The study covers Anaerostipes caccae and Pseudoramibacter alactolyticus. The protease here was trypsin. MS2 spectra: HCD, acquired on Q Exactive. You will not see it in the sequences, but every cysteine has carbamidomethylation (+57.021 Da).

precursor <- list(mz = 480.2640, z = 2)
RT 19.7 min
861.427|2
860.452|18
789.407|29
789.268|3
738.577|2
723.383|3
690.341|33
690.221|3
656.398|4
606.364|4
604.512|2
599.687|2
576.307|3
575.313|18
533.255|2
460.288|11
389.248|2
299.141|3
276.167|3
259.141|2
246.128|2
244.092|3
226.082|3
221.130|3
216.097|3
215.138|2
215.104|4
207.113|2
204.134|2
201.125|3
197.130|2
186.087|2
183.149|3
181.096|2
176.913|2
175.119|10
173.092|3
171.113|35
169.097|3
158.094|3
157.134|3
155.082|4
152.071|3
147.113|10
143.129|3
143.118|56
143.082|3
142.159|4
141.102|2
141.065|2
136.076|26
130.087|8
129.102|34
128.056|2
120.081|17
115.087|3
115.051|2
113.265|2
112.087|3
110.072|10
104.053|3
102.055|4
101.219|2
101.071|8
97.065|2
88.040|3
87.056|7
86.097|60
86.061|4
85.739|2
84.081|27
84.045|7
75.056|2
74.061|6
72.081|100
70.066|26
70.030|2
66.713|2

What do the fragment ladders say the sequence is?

Precursor record: m/z 480.2640 | charge 2+ | neutral mass 958.513 Da.

Here is the y series, read from the C-terminus and starting from water plus a proton (19.018):
y1 175.119: +156.101 = R
y2 276.167: +101.048 = T
y3 389.248: +113.081 = L/I
y4 460.288: +71.040 = A
y5 575.313: +115.025 = D
y6 690.341: +115.028 = D
y7 789.407: +99.066 = V
y8 860.452: +71.045 = A
MH+ minus the last y ion: 99.07 = V

The assignment is VAVDDALTR, and calculation gives its mass as 958.508 Da. Caveat: nothing in these steps tells L from I.

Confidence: almost certain, 99%
Annotated peaks:
m/z 72.081: imm(V)
m/z 74.061: imm(T)
m/z 86.097: imm(L/I)
m/z 88.040: imm(D)
m/z 112.087: imm(R-NH3)
m/z 143.118: a2+
m/z 158.094: y1-NH3+
m/z 171.113: b2+
m/z 175.119: y1+
m/z 197.130: internal LT-H2O
m/z 215.104: internal VD
m/z 215.138: internal LT
m/z 259.141: y2-NH3+
m/z 276.167: y2+
m/z 389.248: y3+
m/z 460.288: y4+
m/z 575.313: y5+
m/z 690.341: y6+
m/z 789.407: y7+
m/z 860.452: y8+